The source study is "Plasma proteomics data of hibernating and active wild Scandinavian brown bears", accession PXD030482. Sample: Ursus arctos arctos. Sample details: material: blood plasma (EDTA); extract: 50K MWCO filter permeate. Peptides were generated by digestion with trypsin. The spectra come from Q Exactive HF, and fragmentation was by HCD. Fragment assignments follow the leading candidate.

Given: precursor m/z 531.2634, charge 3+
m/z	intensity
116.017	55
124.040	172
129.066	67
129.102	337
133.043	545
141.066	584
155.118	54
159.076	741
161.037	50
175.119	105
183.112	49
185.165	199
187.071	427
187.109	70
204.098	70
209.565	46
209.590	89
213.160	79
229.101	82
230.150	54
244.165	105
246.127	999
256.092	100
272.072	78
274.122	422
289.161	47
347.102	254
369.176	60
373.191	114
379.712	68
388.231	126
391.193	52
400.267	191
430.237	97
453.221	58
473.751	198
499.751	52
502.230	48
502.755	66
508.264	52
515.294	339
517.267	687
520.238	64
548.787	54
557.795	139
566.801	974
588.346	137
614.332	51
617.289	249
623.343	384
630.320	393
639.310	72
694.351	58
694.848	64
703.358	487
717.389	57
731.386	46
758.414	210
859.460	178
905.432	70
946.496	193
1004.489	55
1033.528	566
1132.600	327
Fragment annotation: 244.17 is y2 +PK, 400.27 is y3 +R, 515.29 is y4 +D, 630.32 is y5 +D, 758.41 is y6 +K, 379.71 is y6++, 859.46 is y7 +T, 430.24 is y7++, 946.50 is y8 +S, 473.75 is y8++, 1033.53 is y9 +S, 517.27 is y9++, 1132.60 is y10 +V, 566.80 is y10++, 623.34 is y11++ +I, 703.36 is y12++ +C[Carbamidomethyl], 187.07 is b2 +GE, 347.10 is b3 +C[Carbamidomethyl], 129.10 is y1-H2O, 508.26 is y9-H2O++, 557.80 is y10-H2O++, 614.33 is y11-H2O++, 694.35 is y12-H2O++, 694.85 is y12-NH3++, 159.08 is a2, 185.17 is internal IV-CO, 187.11 is internal VS, 213.16 is internal IV, 230.15 is internal TK, 246.13 is internal C[Carbamidomethyl]I-CO, 274.12 is internal C[Carbamidomethyl]I, 373.19 is internal C[Carbamidomethyl]IV, 502.23 is internal EC[Carbamidomethyl]IV, 133.04 is C(cam) immonium
Proposed sequence: GEC[Carbamidomethyl]IVSSTKDDRPK [0.99]
PTMs: carbamidomethylation on C3; Elemental formula: C64H110N20O25S; Calculated mass: 1590.7672 Da; Matched intensity: 78%; Bond coverage: 11 of 13; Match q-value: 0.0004